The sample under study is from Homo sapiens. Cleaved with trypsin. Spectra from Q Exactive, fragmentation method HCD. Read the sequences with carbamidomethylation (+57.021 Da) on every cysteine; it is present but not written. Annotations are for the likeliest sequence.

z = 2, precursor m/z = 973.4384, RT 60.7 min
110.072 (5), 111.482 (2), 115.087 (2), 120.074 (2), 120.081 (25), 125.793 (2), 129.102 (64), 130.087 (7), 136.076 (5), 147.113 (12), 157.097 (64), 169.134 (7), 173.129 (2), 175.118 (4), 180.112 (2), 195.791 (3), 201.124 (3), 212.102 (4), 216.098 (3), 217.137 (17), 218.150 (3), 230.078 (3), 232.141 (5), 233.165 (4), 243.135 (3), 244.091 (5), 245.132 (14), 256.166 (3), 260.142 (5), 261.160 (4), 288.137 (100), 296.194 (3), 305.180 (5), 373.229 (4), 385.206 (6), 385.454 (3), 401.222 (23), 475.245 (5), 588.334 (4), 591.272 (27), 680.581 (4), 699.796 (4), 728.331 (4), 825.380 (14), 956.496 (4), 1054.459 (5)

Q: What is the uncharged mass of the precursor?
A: Take the m/z, subtract 1.00728, multiply what remains by 2, and you get 1944.862 Da.

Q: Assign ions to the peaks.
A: y1 +K at 147.113 | y2 +A at 218.150 | y3 +S at 305.180 | y6 +GND at 591.272 | y7 +H at 728.331 | y8 +P at 825.380 | y10 +DN at 1054.459 | y13^2 +TNE at 699.796 | b1 +[+43.0058]-I at 157.097 | b2 +M at 288.137 | b3 +L at 401.222 | y1-NH3 at 130.087 | y2-NH3 at 201.124 | a1 at 129.102 | a2 at 260.142 | a3 at 373.229 | internal NP at 212.102 | internal TN at 216.098 | internal ML-CO at 217.137 | internal DN at 230.078 | internal LF-CO at 233.165 | internal NE at 244.091 | internal ML at 245.132 | internal LF at 261.160 | imm H at 110.072 | imm F at 120.081

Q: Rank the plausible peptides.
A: [+43.0058]-IMLFTNEDNPHGNDSAK 90%

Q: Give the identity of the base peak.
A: m/z 288.137: b2, the first 2 residues (IM), charge 1+.

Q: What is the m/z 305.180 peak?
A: m/z 305.180 is assigned as y3, that is, the last 3 residues (SAK), charge 1+.

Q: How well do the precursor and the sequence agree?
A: Using the theoretical m/z of 973.4391, one obtains an error of -0.7 ppm.

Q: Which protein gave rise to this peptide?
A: X-ray repair cross-complementing protein 6 (XRCC6, P12956), residues 166 to 182.